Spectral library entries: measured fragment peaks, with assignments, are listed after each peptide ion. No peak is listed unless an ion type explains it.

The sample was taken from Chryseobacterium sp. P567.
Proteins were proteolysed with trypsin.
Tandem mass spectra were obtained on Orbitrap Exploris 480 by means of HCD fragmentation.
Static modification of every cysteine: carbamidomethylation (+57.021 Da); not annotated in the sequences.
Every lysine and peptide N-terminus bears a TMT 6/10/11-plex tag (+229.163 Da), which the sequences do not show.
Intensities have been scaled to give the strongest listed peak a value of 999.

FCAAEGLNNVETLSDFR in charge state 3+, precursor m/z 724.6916
120.08 = 84 = immonium F;
143.12 = 111 = GL-CO internal;
158.09 = 52 = y1-NH3;
171.11 = 59 = GL internal;
175.12 = 164 = y1;
186.12 = 68 = NV-CO internal;
201.09 = 32 = AE internal;
214.12 = 32 = NV internal;
228.13 = 45 = LN internal;
229.09 = 132 = NN internal;
230.17 = 72 = cleaved tag;
285.16 = 37 = GLN internal;
305.16 = 108 = y2-NH3;
322.19 = 999 = y2;
328.16 = 40 = NNV internal;
377.24 = 81 = b1;
437.21 = 68 = y3;
507.22 = 39 = y4-NH3;
524.25 = 189 = y4;
537.27 = 188 = b2;
580.31 = 89 = a3;
608.31 = 477 = b3;
637.33 = 135 = y5;
651.35 = 71 = a4;
679.34 = 507 = b4;
738.38 = 353 = y6;
780.39 = 70 = a5;
808.38 = 460 = b5;
847.39 = 75 = b6-H2O;
849.41 = 152 = y7-H2O;
865.41 = 957 = b6;
867.42 = 731 = y7;
950.49 = 87 = a7;
960.48 = 38 = b7-H2O;
966.49 = 151 = y8;
978.49 = 242 = b7;
1063.50 = 32 = y9-NH3;
1080.53 = 100 = y9;
1092.53 = 113 = b8;
1177.55 = 61 = y10-NH3;
1189.55 = 32 = b9-NH3;
1194.57 = 87 = y10;
1206.57 = 83 = b9
Assignment confidence: 99%

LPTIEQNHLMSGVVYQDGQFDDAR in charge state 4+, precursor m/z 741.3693
110.07 = 243 = immonium H;
120.08 = 51 = immonium F;
136.08 = 999 = immonium Y;
158.09 = 27 = y1-NH3;
175.12 = 101 = y1;
181.10 = 104 = y3(2+);
186.09 = 31 = GQ internal;
230.17 = 89 = cleaved tag;
244.09 = 61 = QD internal;
246.16 = 446 = y2;
292.13 = 111 = YQ internal;
301.11 = 38 = QDG internal;
315.26 = 52 = a1;
343.25 = 175 = b1;
361.18 = 127 = y3;
407.16 = 42 = YQD internal;
476.21 = 105 = y4;
517.22 = 28 = y9-H2O(2+);
541.35 = 29 = b3;
573.31 = 36 = b8-NH3(2+);
581.82 = 543 = b8(2+);
623.28 = 218 = y5;
629.85 = 31 = b9-NH3(2+);
638.37 = 401 = b9(2+);
654.44 = 59 = b4;
703.89 = 245 = b10(2+);
734.31 = 30 = y6-NH3;
738.40 = 97 = b11-H2O(2+);
747.40 = 112 = b11(2+);
751.34 = 51 = y6;
766.91 = 328 = b12-H2O(2+);
775.91 = 431 = b12(2+);
783.48 = 62 = b5;
791.33 = 31 = y7-NH3;
808.36 = 341 = y7;
816.94 = 30 = b13-NH3(2+);
825.45 = 392 = b13(2+);
874.98 = 151 = b14(2+);
905.37 = 28 = y8-H2O;
906.36 = 32 = y8-NH3;
911.54 = 59 = b6;
923.38 = 369 = y8;
1025.58 = 200 = b7;
1033.43 = 32 = y9-H2O;
1034.42 = 129 = y9-NH3;
1051.44 = 113 = y9;
1162.64 = 40 = b8;
1214.50 = 80 = y10
Assignment confidence: 99%

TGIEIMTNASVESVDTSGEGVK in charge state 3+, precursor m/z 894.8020
159.11 = 195 = SV-CO internal;
186.09 = 58 = NA internal;
187.11 = 146 = SV internal;
199.07 = 97 = ES-H2O internal;
216.10 = 115 = TN internal;
217.08 = 126 = ES internal;
229.12 = 77 = VE internal;
230.17 = 214 = cleaved tag;
287.13 = 56 = TNA internal;
298.14 = 154 = SVE-H2O internal;
316.15 = 104 = SVE internal;
376.28 = 971 = y1;
475.34 = 212 = y2;
501.32 = 136 = b3;
532.37 = 872 = y3;
630.37 = 599 = b4;
661.41 = 208 = y4;
715.45 = 68 = a5;
718.43 = 699 = y5;
743.45 = 999 = b5;
805.46 = 483 = y6;
874.49 = 764 = b6;
906.51 = 381 = y7;
957.53 = 117 = b7-H2O;
975.54 = 362 = b7;
1003.52 = 136 = y8-H2O;
1021.53 = 694 = y8;
1071.57 = 50 = b8-H2O;
1089.58 = 249 = b8;
1120.60 = 139 = y9;
1160.62 = 327 = b9;
1207.64 = 195 = y10;
1229.64 = 316 = b10-H2O;
1247.65 = 256 = b10;
1318.67 = 87 = y11-H2O;
1328.71 = 87 = b11-H2O;
1336.68 = 173 = y11;
1346.72 = 78 = b11;
1475.76 = 98 = b12;
1544.78 = 50 = b13-H2O
Assignment confidence: 99%

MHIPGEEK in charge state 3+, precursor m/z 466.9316
110.07 = 148 = immonium H;
155.08 = 145 = PG internal;
187.07 = 12 = GE internal;
230.17 = 215 = cleaved tag;
244.16 = 12 = y2-H2O(2+);
249.64 = 103 = b2(2+);
284.12 = 86 = PGE internal;
306.18 = 25 = b3(2+);
333.22 = 88 = a1;
361.21 = 392 = b1;
376.28 = 213 = y1;
383.22 = 18 = b5(2+);
385.72 = 40 = y5-H2O(2+);
394.72 = 271 = y5(2+);
413.17 = 28 = PGEE internal;
470.28 = 243 = a2;
487.31 = 34 = y2-H2O;
498.27 = 999 = b2;
505.32 = 214 = y2;
583.36 = 114 = a3;
611.35 = 226 = b3;
616.35 = 33 = y3-H2O;
634.36 = 169 = y3;
673.37 = 56 = y4-H2O;
691.38 = 654 = y4;
770.42 = 15 = y5-H2O;
788.43 = 280 = y5
Assignment confidence: 99%

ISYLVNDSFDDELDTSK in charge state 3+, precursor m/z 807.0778
120.08 = 619 = immonium F;
136.08 = 41 = immonium Y;
185.06 = 49 = DS-H2O internal;
203.07 = 60 = DS internal;
207.11 = 89 = SF-CO internal;
214.12 = 48 = VN internal;
217.08 = 72 = DT internal;
229.12 = 30 = LD internal;
230.08 = 157 = ND internal;
230.17 = 291 = cleaved tag;
231.06 = 90 = DD internal;
235.11 = 67 = SF internal;
245.08 = 130 = DE internal;
263.10 = 65 = FD internal;
299.10 = 107 = NDS-H2O internal;
315.26 = 45 = a1;
317.11 = 50 = NDS internal;
329.15 = 52 = VND internal;
331.19 = 33 = y4-H2O(2+);
332.13 = 33 = DSF-H2O internal;
343.25 = 150 = b1;
350.13 = 51 = DSF internal;
360.10 = 74 = DDE internal;
376.28 = 464 = y1;
378.13 = 106 = FDD internal;
430.29 = 140 = b2;
463.31 = 559 = y2;
465.16 = 55 = DSFD internal;
546.34 = 42 = y3-H2O;
564.35 = 646 = y3;
575.34 = 50 = b3-H2O;
593.35 = 483 = b3;
661.37 = 177 = y4-H2O;
678.44 = 89 = a4;
679.38 = 905 = y4;
706.43 = 999 = b4;
774.46 = 70 = y5-H2O;
792.47 = 379 = y5;
903.50 = 53 = y6-H2O;
919.54 = 180 = b6;
921.51 = 86 = y6;
1034.57 = 297 = b7;
1036.54 = 95 = y7;
1103.59 = 137 = b8-H2O;
1121.60 = 175 = b8;
1133.55 = 38 = y8-H2O;
1151.56 = 108 = y8;
1268.67 = 33 = b9;
1383.69 = 47 = b10;
1384.70 = 48 = b10+i;
1498.72 = 37 = b11;
1499.72 = 44 = b11+i;
1627.77 = 30 = b12;
1628.77 = 35 = b12+i
Assignment confidence: 99%